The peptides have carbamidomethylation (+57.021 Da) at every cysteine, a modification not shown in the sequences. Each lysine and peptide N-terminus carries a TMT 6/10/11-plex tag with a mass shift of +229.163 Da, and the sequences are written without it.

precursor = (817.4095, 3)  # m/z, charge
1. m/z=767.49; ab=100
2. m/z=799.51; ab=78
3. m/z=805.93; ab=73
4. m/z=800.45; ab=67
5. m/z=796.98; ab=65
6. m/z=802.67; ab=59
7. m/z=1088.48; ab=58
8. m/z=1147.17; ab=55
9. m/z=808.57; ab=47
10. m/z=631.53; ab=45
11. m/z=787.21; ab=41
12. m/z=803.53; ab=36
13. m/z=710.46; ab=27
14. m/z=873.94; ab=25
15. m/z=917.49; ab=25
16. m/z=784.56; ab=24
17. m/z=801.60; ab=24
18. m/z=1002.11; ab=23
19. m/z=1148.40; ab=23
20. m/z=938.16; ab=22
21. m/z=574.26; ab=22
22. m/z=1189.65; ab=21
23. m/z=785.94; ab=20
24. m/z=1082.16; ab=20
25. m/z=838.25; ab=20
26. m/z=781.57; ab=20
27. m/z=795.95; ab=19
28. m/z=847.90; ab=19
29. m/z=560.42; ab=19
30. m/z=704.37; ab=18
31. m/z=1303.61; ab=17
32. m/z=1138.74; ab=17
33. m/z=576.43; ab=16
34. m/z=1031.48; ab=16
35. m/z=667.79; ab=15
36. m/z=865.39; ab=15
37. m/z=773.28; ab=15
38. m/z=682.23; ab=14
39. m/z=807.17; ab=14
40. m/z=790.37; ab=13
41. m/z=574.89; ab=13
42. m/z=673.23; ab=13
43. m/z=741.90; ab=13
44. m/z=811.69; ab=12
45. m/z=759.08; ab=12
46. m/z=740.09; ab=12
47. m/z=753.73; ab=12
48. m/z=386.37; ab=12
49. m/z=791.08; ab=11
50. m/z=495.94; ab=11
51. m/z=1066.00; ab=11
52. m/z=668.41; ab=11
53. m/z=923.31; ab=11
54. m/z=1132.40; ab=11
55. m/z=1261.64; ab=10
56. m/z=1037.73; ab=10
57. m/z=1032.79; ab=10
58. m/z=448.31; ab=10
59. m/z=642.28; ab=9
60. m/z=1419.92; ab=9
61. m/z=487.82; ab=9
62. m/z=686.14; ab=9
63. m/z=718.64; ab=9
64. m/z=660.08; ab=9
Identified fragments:
| m/z | ion |
|---|---|
| 448.31 | y3 +CIR |
| 576.43 | y4 +Q |
| 704.37 | y5 +Q |
| 1031.48 | y8 +NVN |
| 1088.48 | y9 +G |
| 1189.65 | y10 +T |
| 1303.61 | y11 +N |
| 386.37 | b1 +R |
| 574.26 | b7++ |
| 1261.64 | b8 +N |
| 631.53 | b8++ |
| 682.23 | b9++ +T |
| 710.46 | b10++ +G |
| 873.94 | b13++ +NVN |
| 938.16 | b14++ +Q |
| 1002.11 | b15++ +Q |
| 1082.16 | b16++ +C |
| 1138.74 | b17++ +I |
| 799.51 | b4-NH3 |
| 767.49 | y13++ or b11++ |
| 917.49 | y7 or b5 |
| 811.69 | precursor-H2O+++ |
Hits:
1) RFPWTTENTGNVNQQCIR (99%)
Modifications: only the fixed ones
Monoisotopic mass: 2449.2124 Da
Mass error: -2.3 ppm
Backbone bonds with an ion: 10 of 17
Protein: cGMP-specific 3',5'-cyclic phosphodiesterase (PDE5A, O76074)
Location: 432-449
Organism: Homo sapiens
Precursor neutral mass: 2449.207 Da
Residues whose order the peaks leave open: F2-E7, N11-N13

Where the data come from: Source organism: Homo sapiens. For digestion, trypsin was used. MS/MS on Orbitrap Fusion Lumos, fragmentation by CID. Fragments were measured at unit resolution, so match them within 0.5 m/z.